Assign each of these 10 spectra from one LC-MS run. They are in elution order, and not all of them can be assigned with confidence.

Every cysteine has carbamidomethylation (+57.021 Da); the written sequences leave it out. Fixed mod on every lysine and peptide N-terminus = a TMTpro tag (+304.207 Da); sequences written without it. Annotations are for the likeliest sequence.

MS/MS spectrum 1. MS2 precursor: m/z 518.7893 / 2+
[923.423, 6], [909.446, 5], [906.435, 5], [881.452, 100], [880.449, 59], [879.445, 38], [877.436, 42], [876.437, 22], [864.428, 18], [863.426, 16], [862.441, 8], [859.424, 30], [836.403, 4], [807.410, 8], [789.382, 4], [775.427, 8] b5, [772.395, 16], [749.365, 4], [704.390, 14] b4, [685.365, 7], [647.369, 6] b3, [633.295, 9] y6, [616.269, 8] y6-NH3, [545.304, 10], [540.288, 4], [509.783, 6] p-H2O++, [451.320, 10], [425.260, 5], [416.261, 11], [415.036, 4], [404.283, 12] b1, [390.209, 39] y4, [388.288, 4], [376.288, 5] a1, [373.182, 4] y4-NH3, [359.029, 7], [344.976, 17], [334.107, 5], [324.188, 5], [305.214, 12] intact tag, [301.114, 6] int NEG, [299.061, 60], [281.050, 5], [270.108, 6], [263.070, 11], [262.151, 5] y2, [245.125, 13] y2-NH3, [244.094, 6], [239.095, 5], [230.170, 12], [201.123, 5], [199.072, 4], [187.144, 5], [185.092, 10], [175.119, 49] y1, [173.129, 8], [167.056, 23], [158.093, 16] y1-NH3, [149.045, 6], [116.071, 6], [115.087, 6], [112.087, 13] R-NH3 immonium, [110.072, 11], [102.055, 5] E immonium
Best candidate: VNEGASR
ID confidence: 60%
Other contenders: none of these (confidence 40%)
Observed mass: 1035.564 Da

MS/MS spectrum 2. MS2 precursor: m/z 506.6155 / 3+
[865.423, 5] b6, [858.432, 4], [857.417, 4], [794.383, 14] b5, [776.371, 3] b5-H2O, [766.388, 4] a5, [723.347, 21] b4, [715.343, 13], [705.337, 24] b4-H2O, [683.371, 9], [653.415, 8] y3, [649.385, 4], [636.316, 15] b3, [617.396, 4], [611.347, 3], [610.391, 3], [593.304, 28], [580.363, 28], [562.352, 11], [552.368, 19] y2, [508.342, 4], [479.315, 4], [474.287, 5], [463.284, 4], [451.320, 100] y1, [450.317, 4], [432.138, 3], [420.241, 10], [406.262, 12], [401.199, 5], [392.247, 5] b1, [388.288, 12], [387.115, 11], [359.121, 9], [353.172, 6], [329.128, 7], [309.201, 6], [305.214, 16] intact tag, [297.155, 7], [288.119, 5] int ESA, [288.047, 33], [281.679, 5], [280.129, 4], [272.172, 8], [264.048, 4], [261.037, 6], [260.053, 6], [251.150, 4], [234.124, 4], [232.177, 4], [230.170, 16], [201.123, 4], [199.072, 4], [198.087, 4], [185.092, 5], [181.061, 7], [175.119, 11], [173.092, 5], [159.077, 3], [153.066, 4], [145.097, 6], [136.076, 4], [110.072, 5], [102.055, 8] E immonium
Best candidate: SDESAATTK
ID confidence: 98%
Elemental formula: C51[13C]14H110N12[15N]4O24
Bond coverage: 7 of 8
Observed mass: 1516.825 Da

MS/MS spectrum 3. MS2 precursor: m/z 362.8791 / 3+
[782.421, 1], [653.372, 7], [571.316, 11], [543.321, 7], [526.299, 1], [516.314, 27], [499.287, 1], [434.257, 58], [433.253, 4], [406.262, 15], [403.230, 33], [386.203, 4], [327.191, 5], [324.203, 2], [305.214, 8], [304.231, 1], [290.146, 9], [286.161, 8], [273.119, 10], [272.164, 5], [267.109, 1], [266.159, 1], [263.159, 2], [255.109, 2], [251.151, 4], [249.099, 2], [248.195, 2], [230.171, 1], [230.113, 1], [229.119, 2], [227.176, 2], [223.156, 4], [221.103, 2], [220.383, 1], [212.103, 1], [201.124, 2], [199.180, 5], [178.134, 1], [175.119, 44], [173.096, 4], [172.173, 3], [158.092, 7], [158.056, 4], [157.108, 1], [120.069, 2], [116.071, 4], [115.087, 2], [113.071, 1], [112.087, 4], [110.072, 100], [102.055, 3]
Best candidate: no peptide assigned
Observed mass: 1085.615 Da

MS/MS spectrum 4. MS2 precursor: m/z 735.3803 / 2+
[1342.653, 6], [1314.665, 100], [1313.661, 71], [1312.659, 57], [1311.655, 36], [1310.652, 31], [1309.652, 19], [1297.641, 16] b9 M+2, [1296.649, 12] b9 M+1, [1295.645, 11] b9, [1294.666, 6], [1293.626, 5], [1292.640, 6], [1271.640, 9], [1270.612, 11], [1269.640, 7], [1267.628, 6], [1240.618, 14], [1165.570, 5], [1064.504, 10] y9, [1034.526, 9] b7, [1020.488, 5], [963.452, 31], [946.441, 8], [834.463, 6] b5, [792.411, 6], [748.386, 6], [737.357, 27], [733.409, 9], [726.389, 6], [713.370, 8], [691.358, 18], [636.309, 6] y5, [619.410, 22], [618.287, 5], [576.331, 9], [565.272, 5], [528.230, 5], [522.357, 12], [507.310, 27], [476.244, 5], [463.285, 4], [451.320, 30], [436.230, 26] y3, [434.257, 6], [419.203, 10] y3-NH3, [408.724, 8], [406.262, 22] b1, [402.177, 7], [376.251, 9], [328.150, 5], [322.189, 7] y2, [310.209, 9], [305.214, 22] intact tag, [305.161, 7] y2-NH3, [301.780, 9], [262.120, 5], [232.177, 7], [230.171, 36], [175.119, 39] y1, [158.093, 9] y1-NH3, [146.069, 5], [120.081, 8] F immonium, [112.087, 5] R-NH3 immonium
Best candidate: TAEEVEANFR
ID confidence: 70%
Other contenders: none of these (confidence 30%)
Observed mass: 1468.746 Da

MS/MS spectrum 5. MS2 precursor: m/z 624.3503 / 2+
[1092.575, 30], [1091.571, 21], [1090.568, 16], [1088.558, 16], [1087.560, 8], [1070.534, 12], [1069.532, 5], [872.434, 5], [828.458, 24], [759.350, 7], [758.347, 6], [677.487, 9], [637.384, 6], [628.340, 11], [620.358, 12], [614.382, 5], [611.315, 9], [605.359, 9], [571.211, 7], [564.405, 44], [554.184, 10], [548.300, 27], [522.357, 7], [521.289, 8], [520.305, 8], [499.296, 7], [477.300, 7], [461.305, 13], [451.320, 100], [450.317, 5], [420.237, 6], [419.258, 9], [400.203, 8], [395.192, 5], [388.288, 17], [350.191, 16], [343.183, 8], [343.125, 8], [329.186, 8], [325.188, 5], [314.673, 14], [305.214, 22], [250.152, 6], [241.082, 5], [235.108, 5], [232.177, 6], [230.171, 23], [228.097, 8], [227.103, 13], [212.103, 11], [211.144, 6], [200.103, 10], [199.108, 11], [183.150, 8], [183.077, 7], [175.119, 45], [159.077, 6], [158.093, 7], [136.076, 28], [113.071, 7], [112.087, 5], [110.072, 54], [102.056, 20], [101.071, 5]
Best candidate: none found
Observed mass: 1246.686 Da

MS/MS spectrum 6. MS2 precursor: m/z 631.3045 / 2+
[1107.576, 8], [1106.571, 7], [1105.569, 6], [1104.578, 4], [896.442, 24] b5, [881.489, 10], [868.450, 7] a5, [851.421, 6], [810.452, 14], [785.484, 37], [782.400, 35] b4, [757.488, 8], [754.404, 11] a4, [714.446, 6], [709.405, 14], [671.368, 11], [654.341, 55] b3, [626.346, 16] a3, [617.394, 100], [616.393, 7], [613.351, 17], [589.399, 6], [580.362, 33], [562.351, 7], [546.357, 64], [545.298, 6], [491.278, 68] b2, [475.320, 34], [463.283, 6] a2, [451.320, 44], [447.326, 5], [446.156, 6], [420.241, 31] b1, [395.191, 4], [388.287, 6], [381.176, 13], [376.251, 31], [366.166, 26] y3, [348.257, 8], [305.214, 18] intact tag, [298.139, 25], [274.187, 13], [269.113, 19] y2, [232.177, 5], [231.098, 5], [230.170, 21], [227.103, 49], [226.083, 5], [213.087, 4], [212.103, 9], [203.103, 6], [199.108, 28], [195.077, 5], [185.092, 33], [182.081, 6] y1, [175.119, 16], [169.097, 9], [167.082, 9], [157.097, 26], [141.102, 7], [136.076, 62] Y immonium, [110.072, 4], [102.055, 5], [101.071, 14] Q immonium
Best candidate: DAYQNPSY
ID confidence: 90%
Elemental formula: C50[13C]7H81N11[15N]2O19
Bond coverage: 7 of 7
Observed mass: 1260.594 Da

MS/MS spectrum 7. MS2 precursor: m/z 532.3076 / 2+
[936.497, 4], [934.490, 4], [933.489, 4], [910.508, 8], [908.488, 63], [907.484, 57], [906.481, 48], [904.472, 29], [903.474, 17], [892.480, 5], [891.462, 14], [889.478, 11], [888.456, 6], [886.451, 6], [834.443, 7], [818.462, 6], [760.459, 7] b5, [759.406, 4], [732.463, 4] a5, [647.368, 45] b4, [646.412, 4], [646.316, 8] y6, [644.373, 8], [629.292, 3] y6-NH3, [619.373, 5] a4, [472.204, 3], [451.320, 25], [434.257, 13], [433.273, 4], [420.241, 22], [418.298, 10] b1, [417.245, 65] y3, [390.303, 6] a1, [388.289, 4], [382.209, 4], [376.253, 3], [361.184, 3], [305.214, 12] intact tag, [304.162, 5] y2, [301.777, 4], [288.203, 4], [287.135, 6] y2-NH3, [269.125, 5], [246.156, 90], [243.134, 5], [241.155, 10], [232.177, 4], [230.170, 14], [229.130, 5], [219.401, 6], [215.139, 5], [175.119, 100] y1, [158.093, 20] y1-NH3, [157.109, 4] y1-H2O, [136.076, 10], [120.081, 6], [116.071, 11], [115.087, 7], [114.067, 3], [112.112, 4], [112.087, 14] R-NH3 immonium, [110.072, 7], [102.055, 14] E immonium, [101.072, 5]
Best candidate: LGGDLER
ID confidence: 25%
Other contenders: none of these (confidence 75%)
Observed mass: 1062.601 Da

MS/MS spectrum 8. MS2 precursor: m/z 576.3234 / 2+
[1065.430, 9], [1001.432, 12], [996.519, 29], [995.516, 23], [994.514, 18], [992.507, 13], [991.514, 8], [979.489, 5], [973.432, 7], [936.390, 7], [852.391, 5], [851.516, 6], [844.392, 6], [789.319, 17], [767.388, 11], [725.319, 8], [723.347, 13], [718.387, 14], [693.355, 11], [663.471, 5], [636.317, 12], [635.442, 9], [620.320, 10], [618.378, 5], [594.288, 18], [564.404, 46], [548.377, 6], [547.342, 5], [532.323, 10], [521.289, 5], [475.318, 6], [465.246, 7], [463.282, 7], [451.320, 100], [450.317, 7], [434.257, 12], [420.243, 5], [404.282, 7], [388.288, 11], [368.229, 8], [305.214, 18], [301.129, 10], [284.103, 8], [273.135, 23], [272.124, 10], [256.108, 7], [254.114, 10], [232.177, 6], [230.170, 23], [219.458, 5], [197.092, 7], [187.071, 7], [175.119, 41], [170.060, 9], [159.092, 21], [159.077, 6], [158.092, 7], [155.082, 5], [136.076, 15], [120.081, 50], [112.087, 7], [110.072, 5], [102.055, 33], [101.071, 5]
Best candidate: unknown
Observed mass: 1150.632 Da

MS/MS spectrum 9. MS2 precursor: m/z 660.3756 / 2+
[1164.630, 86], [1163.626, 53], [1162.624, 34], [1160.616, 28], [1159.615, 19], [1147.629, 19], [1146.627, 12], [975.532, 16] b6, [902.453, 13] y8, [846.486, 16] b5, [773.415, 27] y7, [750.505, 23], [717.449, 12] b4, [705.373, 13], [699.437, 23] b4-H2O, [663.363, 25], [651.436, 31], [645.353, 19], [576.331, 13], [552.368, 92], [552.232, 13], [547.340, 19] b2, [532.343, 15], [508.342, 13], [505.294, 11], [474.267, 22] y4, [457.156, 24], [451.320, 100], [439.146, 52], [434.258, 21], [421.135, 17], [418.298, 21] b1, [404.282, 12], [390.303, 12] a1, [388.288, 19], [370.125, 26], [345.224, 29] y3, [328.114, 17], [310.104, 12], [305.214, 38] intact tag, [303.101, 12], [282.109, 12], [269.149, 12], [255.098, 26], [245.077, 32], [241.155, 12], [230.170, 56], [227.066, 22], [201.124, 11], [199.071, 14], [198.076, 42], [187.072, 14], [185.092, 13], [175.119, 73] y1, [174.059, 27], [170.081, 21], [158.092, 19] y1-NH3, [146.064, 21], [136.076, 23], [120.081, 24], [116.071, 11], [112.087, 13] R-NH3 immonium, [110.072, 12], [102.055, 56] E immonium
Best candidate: IELGEEIGR
ID confidence: 75%
Other contenders: none of these (confidence 25%)
Observed mass: 1318.737 Da

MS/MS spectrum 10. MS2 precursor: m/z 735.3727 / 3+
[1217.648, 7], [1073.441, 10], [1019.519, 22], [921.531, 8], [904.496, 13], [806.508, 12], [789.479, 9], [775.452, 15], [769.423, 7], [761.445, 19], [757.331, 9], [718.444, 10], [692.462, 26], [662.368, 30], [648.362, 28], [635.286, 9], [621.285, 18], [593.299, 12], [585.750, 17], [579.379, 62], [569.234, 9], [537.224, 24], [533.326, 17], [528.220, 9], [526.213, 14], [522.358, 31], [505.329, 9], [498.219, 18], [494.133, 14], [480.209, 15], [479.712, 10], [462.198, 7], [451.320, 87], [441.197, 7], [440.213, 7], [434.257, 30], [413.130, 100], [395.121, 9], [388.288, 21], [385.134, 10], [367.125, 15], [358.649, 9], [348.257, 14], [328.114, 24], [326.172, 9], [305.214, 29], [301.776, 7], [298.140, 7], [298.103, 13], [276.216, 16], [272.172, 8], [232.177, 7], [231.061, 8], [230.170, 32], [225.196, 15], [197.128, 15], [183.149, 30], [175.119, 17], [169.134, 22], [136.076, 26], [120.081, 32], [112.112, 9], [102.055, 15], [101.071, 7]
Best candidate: not identified
Observed mass: 2203.096 Da

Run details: Species of origin: Arabidopsis thaliana. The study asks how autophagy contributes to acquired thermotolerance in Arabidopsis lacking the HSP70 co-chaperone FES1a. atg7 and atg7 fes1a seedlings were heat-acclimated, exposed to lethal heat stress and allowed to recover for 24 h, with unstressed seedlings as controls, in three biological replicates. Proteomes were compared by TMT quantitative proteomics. Conditions of this sample: material: seedlings; medium: MS solid medium. Peptides were produced with trypsin as the protease. Fragmentation by HCD; spectra measured on Q Exactive HF.